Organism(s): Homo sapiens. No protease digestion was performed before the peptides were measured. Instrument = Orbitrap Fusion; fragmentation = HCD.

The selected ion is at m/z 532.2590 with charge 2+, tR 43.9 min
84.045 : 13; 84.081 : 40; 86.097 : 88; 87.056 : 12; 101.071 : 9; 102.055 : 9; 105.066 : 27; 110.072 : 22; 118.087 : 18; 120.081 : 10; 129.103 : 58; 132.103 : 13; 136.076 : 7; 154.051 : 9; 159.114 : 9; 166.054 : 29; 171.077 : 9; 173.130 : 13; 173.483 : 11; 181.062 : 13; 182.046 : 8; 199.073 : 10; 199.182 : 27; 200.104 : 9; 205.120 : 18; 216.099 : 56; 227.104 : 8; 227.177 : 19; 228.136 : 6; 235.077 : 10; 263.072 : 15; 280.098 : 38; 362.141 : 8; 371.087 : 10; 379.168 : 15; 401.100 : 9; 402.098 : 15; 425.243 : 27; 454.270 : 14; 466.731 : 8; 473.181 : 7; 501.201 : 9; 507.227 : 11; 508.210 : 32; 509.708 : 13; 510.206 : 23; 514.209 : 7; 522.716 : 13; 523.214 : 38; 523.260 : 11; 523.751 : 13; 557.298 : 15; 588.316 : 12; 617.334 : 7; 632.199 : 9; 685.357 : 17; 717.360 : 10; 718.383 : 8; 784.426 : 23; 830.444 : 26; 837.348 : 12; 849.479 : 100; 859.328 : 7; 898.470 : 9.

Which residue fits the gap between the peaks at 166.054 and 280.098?
Gap: 114.044 | Match: asparagine (N) | Residue mass: 114.043

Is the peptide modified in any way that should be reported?
Yes, the peptide is modified: oxidation on M10.

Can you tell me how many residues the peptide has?
10 residues long.

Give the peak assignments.
166.054 [y1 +M[Oxidation]], 280.098 [y2 +N], 379.168 [y3 +V], 507.227 [y4 +Q], 837.348 [y8], 227.177 [b2 +LL], 557.298 [b6], 685.357 [b7 +Q], 784.426 [b8 +V], 898.470 [b9 +N], 102.055 [y1-CH4SO], 216.099 [y2-CH4SO], 263.072 [y2-NH3], 362.141 [y3-NH3], 199.182 [a2], 523.260 [prec-H2O++], 523.751 [prec-NH3++], 84.045 [immonium Q-NH3], 86.097 [immonium L/I], 87.056 [immonium N], 101.071 [immonium Q]

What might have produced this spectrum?
LLDSGAQVNM[Oxidation]
Probability: 99%

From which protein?
Ankyrin repeat and KH domain-containing protein 1 (ANKHD1, Q8IWZ3), residues 424 to 433; it is shared, with other genes numbering 1.